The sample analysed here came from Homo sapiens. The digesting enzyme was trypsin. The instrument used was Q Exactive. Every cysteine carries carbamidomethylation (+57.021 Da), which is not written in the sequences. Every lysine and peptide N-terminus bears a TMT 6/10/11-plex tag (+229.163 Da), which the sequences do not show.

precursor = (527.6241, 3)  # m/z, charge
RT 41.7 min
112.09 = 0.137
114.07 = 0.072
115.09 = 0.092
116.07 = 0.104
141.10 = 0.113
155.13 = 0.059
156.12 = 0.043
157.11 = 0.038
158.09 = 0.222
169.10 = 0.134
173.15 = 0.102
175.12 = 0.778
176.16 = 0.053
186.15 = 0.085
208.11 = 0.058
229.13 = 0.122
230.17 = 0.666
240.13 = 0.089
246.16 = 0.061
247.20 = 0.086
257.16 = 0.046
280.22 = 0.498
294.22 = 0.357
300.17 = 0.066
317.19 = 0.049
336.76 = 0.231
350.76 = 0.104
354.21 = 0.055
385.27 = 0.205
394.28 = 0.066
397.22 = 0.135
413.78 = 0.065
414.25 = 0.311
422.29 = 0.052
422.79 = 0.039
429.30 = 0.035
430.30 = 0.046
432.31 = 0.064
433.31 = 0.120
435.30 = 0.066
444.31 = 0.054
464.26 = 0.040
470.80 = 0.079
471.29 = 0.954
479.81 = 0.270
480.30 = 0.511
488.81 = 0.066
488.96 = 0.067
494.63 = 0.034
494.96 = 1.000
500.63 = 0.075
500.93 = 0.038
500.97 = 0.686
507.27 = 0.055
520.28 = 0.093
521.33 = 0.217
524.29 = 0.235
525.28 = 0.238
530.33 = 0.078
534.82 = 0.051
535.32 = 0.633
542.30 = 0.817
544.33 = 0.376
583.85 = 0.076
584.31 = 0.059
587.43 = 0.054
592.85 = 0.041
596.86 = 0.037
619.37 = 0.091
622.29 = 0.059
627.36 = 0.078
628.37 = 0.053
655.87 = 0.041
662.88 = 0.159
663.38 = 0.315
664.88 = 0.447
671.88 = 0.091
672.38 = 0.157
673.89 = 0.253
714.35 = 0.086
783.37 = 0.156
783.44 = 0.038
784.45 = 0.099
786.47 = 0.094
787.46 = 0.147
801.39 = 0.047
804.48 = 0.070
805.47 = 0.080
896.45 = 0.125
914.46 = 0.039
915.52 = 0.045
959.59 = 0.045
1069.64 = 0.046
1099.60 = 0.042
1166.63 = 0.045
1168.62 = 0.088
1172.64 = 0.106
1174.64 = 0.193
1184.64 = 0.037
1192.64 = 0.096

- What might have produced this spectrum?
  KLS[Phospho]GDQPAAR, very high

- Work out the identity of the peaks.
  112.09: imm(R-NH3); 141.10: internal PA-CO; 157.11: y1-H2O; 158.09: y1-NH3; 169.10: internal PA; 175.12: y1; 229.13: y2-NH3; 230.17: whole tag; 240.13: internal PAA; 246.16: y2; 294.22: b1++; 300.17: y3-NH3; 317.19: y3; 350.76: b2++; 385.27: b3-H3PO4++; 397.22: y4-NH3; 413.78: b4-H3PO4++; 414.25: y4; 471.29: b5-H3PO4++; 494.96: p-H3PO4+++; 520.28: b5++; 525.28: y5-NH3; 535.32: b6-H3PO4++; 542.30: y5; 583.85: b7-H3PO4++; 584.31: b6++; 587.43: b1; 619.37: b8-H3PO4++; 714.35: y7; 783.37: y8-H3PO4; 896.45: y9-H3PO4; 1069.64: b6-H3PO4

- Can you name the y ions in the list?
  y1, y2, y3, y4, y5 and y7.

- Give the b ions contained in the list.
  b1, b2, b5 and b6.

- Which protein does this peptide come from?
  Treacle protein (TCOF1, Q13428), residues 1348 to 1357.

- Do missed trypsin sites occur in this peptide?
  The missed-cleavage count is 1, with no cut after K1.